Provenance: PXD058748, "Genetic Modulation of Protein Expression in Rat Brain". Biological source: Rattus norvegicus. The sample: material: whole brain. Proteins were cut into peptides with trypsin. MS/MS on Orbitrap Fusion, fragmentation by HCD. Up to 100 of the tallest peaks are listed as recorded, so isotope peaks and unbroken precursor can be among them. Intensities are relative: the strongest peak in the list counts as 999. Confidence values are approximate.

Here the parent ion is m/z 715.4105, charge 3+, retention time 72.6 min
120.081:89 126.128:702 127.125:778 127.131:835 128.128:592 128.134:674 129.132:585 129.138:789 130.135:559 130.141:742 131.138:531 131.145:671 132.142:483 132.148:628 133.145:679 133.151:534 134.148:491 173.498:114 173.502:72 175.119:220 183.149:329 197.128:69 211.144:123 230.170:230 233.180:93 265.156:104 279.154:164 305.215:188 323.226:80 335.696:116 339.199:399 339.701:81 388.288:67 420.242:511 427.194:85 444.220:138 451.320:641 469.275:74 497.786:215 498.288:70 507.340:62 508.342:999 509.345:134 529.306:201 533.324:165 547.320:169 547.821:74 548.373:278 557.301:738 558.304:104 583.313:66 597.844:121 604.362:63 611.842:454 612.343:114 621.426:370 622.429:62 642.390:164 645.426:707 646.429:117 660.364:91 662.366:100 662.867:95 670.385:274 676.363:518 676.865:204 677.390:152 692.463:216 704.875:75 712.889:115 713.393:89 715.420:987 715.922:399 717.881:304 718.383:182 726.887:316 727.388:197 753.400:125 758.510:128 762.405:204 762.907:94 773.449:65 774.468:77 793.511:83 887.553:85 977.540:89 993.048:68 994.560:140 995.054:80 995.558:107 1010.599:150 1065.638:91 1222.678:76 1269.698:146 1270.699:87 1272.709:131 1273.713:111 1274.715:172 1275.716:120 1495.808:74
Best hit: [+304.2071]-RTDIFGVEETAIGK[+304.2071]
How sure: very strong
Calculated monoisotopic mass: 2143.2134 Da; Mass error: -1.7 ppm; Explained intensity: 66%; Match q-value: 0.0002; Protein: Splicing factor 3A subunit 1 (Sf3a1, D3ZQM0); Protein positions: 471-484; Species: Rattus norvegicus; Measured neutral mass: 2143.210 Da
Marked peaks:
imm F 120.081
reporter ion 126.128
reporter ion 127.125
reporter ion 127.131
reporter ion 128.128
reporter ion 128.134
reporter ion 129.132
reporter ion 129.138
reporter ion 130.135
reporter ion 130.141
reporter ion 131.138
reporter ion 131.145
reporter ion 132.142
reporter ion 132.148
reporter ion 133.145
reporter ion 133.151
reporter ion 134.148
whole tag 305.215
b3(2+) 339.199
b3(2+) M+1 339.701
y1 451.320
b5(2+) 469.275
b6(2+) 497.786
b6(2+) M+1 498.288
y2 508.342
y2 M+1 509.345
b7(2+) 547.320
b7(2+) M+1 547.821
b8(2+) 611.842
b8(2+) M+1 612.343
y3 621.426
y3 M+1 622.429
b3-NH3 660.364
b9(2+) 676.363
b9(2+) M+1 676.865
b3 677.390
y4 692.463
b10-H2O(2+) 717.881
b10-H2O(2+) M+1 718.383
b10(2+) 726.887
b10(2+) M+1 727.388
b11-H2O(2+) 753.400
b11(2+) 762.405
b11(2+) M+1 762.907
b4-NH3 773.449
y5 793.511
b6-NH3 977.540
b6 994.560
b6 M+1 995.558
b8 1222.678